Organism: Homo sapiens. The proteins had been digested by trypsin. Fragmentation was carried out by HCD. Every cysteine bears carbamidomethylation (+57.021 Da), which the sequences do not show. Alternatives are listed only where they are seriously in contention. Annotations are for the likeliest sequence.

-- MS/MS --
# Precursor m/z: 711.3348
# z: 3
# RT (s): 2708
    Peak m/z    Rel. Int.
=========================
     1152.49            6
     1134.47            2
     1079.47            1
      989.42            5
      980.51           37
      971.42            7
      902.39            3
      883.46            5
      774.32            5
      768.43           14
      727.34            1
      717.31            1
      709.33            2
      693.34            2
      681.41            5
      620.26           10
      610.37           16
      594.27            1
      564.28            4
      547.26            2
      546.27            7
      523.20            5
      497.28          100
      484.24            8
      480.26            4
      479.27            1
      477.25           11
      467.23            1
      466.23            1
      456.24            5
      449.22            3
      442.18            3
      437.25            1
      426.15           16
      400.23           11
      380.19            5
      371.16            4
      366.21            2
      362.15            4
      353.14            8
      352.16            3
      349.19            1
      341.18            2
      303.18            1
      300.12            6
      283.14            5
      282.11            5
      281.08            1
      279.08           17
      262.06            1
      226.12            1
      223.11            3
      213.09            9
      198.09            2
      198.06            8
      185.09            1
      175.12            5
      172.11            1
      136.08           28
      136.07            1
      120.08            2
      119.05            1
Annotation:
immonium F 120.08
immonium Y 136.08
y1 175.12
internal PD-CO 185.09
internal PD 213.09
internal PQ 226.12
b2 279.08
internal PDS-H2O 282.11
internal PGQ 283.14
internal PDS 300.12
y2 303.18
internal PPPG 349.19
b3-CH4SO 362.15
internal PDSA 371.16
internal PPGQ 380.19
y3 400.23
b3 426.15
internal PPPGQ 477.25
y4-H2O 479.27
y4-NH3 480.26
internal PDSAL 484.24
y4 497.28
b4 523.20
internal PPPGQS 564.28
y5 610.37
b5 620.26
b6 717.31
y7 768.43
b7 774.32
y8 883.46
b8 902.39
b9-H2O 971.42
y9 980.51
b9 989.42
b10-H2O 1134.47
b10 1152.49
Potential peptides:
1. M(ox)MFPPPGQSYPDSALPPQR [50%]
2. MM(ox)FPPPGQSYPDSALPPQR [50%]
The site of the modification is ambiguous.
Neutral mass: 2130.983 Da